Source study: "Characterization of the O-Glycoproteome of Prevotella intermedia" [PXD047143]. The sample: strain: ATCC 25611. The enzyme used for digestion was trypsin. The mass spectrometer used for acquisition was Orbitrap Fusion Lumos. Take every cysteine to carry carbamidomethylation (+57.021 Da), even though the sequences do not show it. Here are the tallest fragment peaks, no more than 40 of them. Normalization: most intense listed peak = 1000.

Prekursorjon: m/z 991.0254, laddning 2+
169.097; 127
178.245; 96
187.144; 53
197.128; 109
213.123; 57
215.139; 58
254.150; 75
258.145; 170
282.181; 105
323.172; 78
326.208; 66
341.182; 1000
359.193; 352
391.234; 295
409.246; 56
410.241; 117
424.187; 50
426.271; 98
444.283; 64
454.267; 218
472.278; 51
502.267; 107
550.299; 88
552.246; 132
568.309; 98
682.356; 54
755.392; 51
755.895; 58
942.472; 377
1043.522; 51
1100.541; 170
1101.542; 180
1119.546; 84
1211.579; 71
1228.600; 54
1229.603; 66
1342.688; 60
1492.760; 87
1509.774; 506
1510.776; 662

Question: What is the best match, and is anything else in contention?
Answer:
1. SGLTIPALQGTPYYQPFK [0.99]

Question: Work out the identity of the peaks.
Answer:
| m/z | ion |
|---|---|
| 169.097 | internal PA |
| 187.144 | internal LT-CO |
| 197.128 | internal LT-H2O |
| 215.139 | internal LT |
| 258.145 | b3+ |
| 282.181 | internal IPA |
| 341.182 | b4-H2O+ |
| 359.193 | b4+ |
| 391.234 | y3+ |
| 410.241 | internal PALQ |
| 424.187 | internal PYY |
| 444.283 | a5+ |
| 454.267 | b5-H2O+ |
| 472.278 | b5+ |
| 502.267 | y4-NH3+ |
| 552.246 | internal PYYQ |
| 568.309 | internal PALQGT |
| 682.356 | y5+ |
| 755.392 | y13++ |
| 755.895 | y13++ isotope |
| 942.472 | y7+ |
| 1043.522 | y8+ |
| 1100.541 | y9+ |
| 1101.542 | y9+ isotope |
| 1211.579 | y10-NH3+ |
| 1228.600 | y10+ |
| 1229.603 | y10+ isotope |
| 1492.760 | y13-NH3+ |
| 1509.774 | y13+ |
| 1510.776 | y13+ isotope |

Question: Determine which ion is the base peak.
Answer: m/z 341.182 corresponds to b4-H2O+, i.e. the first 4 residues (SGLT), charge 1+ after loss of water.

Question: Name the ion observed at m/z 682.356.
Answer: For m/z 682.356, the assignment is y5+: the last 5 residues (YQPFK), charge 1+.